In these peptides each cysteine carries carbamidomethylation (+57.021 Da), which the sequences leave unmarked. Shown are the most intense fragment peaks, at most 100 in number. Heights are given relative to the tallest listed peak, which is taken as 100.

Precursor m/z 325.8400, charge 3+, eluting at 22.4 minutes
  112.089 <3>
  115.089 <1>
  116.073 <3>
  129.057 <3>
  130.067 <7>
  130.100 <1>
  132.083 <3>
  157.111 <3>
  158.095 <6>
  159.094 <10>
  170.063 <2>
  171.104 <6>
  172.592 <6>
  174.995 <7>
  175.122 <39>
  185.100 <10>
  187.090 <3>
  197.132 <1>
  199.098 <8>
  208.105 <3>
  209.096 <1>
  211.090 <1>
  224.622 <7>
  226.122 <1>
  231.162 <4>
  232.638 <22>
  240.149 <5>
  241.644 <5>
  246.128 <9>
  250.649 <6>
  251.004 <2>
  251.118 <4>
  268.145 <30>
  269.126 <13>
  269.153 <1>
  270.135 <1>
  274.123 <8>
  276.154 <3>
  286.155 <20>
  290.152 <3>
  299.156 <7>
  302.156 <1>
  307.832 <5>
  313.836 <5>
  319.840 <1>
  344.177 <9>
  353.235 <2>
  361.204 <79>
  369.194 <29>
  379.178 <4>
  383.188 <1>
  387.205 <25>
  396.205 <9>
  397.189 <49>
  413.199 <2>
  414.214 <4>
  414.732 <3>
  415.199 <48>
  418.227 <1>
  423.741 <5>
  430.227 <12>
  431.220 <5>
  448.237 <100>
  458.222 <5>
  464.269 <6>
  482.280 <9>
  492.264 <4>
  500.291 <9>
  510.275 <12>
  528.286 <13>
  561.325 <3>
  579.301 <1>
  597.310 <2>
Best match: ERELSWR
Assignment confidence: 99%
Elemental formula: C42H66N14O13
Error: +4.9 ppm
Share of listed intensity explained: 73%
Protein: Protein LRATD2 (LRATD2, Q96KN1)
Residues: 193-199
Taxon: Homo sapiens
Fragment ions: 112.089: immonium R-NH3, 157.111: y1-H2O, 158.095: y1-NH3, 159.094: immonium W, 172.592: y2-NH3^2+, 175.122: y1, 199.098: b3-H2O^2+, 208.105: b3^2+, 224.622: y3^2+, 246.128: int. SW-CO, 268.145: b2-H2O, 269.126: b2-NH3, 274.123: int. SW, 286.155: b2, 299.156: b5-H2O^2+, 319.840: precursor-H2O^3+, 344.177: y2-NH3, 361.204: y2, 387.205: a3, 397.189: b3-H2O, 414.732: y6-H2O^2+, 415.199: b3, 423.741: y6^2+, 430.227: y3-H2O, 448.237: y3, 500.291: a4, 510.275: b4-H2O, 528.286: b4, 561.325: y4, 597.310: b5-H2O

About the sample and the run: Species of origin: Homo sapiens. Digested with trypsin. Fragmentation = HCD.